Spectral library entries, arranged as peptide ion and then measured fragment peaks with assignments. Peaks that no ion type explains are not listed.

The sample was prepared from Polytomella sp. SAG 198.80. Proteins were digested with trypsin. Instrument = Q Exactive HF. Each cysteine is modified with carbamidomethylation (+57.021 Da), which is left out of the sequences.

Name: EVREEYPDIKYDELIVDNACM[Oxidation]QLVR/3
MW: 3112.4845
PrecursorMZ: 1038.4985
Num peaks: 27
175.12 2 y1
408.14 2 int. YDE
643.30 9 b5
702.84 2 b11-H2O^2+
711.84 3 b11^2+
758.40 3 y6-CH4SO
769.36 9 b12^2+
788.35 7 b6-H2O
806.36 30 b6
829.43 6 y7-CH4SO
833.88 5 b13^2+
881.41 4 b14-H2O^2+
890.42 4 b14^2+
893.42 4 y7
903.41 5 b7
943.47 23 y8-CH4SO
1000.44 5 b8-H2O
1007.46 14 y8
1018.44 100 b8
1114.50 7 b9-NH3
1122.49 31 y9
1131.53 79 b9
1157.57 53 y10-CH4SO
1221.57 54 y10
1259.60 24 b10
1270.65 39 y11-CH4SO
1334.64 31 y11
Reliability: near certain

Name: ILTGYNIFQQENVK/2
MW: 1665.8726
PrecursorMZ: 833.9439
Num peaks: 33
120.08 3 immonium F
129.10 4 y1-H2O
130.09 1 y1-NH3
136.08 6 immonium Y
147.11 3 y1
197.13 2 int. LT-H2O
199.18 10 a2
215.14 2 int. LT
227.17 8 b2
228.13 2 int. NI
246.18 2 y2
254.15 2 int. LTG-H2O
272.16 2 int. LTG
276.13 2 int. FQ
278.11 3 int. YN
310.21 1 b3-H2O
322.14 4 int. TGY
328.23 1 b3
335.13 1 int. GYN
360.22 3 y3
367.23 1 b4-H2O
372.15 3 int. QEN
489.27 10 y4
600.30 6 y5-NH3
617.32 17 y5
728.36 22 y6-NH3
745.37 31 y6
892.45 100 y7
1005.53 34 y8
1119.58 58 y9
1282.63 20 y10
1339.65 39 y11
1440.70 45 y12
Reliability: near certain

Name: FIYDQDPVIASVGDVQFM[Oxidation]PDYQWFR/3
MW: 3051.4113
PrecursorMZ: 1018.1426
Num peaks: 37
120.08 1 immonium F
169.13 1 int. PV-CO
175.12 1 y1
197.13 2 int. PV
228.13 1 int. VQ
233.16 3 a2
261.16 3 b2
272.12 1 int. VGD
310.21 1 int. PVI
322.19 2 y2
381.25 1 int. PVIA
407.15 2 int. YDQ
424.23 1 b3
504.21 2 int. PDYQ
506.24 1 y7^2+
508.27 4 y3
522.18 8 int. YDQD
539.25 1 b4
636.33 4 y4
667.31 2 b5
764.31 3 b6-H2O
782.33 10 b6
799.39 26 y5
914.41 6 y6
978.45 24 b8
994.44 3 y7-NH3
1011.47 100 y7
1091.53 10 b9
1094.50 21 y8-CH4SO
1158.51 18 y8
1162.56 4 b10
1231.58 8 b11-H2O
1241.57 40 y9-CH4SO
1305.57 25 y9
1369.62 26 y10-CH4SO
1433.63 11 y10
1640.74 13 y13-CH4SO
Reliability: near certain

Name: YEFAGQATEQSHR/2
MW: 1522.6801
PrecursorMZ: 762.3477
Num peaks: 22
120.08 1 immonium F
136.08 4 immonium Y
175.12 4 y1
219.11 1 int. FA
265.12 8 a2
293.11 16 b2
312.18 1 y2
399.21 3 y3
440.18 4 b3
498.73 2 y9-NH3^2+
507.24 2 y9^2+
527.27 5 y4
639.29 2 y5-NH3
656.31 7 y5
757.36 27 y6
811.36 5 y7-NH3
828.40 47 y7
956.45 24 y8
996.44 9 y9-NH3
1013.48 100 y9
1084.51 47 y10
1231.58 54 y11
Reliability: near certain